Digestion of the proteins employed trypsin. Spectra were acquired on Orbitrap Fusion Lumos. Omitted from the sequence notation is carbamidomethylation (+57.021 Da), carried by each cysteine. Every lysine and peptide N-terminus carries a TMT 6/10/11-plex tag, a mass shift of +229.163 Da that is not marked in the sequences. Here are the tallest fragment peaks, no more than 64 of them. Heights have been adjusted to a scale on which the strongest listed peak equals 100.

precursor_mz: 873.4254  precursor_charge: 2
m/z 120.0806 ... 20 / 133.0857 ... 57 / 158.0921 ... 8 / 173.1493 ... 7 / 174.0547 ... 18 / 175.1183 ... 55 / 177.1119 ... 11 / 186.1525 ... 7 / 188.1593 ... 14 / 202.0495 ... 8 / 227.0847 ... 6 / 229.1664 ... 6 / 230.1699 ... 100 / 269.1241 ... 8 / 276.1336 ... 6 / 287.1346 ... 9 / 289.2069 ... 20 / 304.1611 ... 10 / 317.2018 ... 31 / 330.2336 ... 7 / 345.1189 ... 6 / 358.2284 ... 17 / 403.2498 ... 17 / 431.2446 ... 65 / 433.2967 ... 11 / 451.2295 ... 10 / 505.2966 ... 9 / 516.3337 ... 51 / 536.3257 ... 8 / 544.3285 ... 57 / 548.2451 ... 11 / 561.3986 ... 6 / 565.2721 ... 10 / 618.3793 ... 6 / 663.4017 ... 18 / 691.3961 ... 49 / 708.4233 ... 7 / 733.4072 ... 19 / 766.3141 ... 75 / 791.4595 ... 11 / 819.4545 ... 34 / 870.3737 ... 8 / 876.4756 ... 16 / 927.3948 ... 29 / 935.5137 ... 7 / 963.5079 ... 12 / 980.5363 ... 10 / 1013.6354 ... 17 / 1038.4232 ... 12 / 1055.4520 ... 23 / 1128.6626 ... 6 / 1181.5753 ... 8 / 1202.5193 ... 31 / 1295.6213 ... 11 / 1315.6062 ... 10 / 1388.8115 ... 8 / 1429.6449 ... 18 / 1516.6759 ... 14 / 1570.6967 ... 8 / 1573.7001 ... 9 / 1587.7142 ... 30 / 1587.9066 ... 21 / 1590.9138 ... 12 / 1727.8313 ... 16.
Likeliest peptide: SNLFQGSW(+31.99)NFER (strong, 90%)
Formula: C75[13C]4H113N20[15N]O24
Theoretical neutral mass: 1744.8372 Da
Intensity explained: 69%
Identified fragments: immonium F at 120.08 | y_1-NH3 at 158.09 | y_1 at 175.12 | whole tag at 230.17 | internal-FQ at 276.13 | y_2-NH3 at 287.13 | a_1 at 289.21 | y_2 at 304.16 | b_1 at 317.20 | a_2 at 403.25 | b_2 at 431.24 | y_3 at 451.23 | a_3 at 516.33 | b_3 at 544.33 | y_4-NH3 at 548.25 | y_4 at 565.27 | a_4 at 663.40 | b_4 at 691.40 | y_5-NH3 at 766.31 | a_5 at 791.46 | b_5 at 819.45 | y_6 at 870.37 | b_6 at 876.48 | y_7 at 927.39 | a_7 at 935.51 | b_7 at 963.51 | y_8-NH3 at 1038.42 | y_8 at 1055.45 | b_8 at 1181.58 | y_9 at 1202.52 | b_9 at 1295.62 | y_10 at 1315.61 | y_11 at 1429.64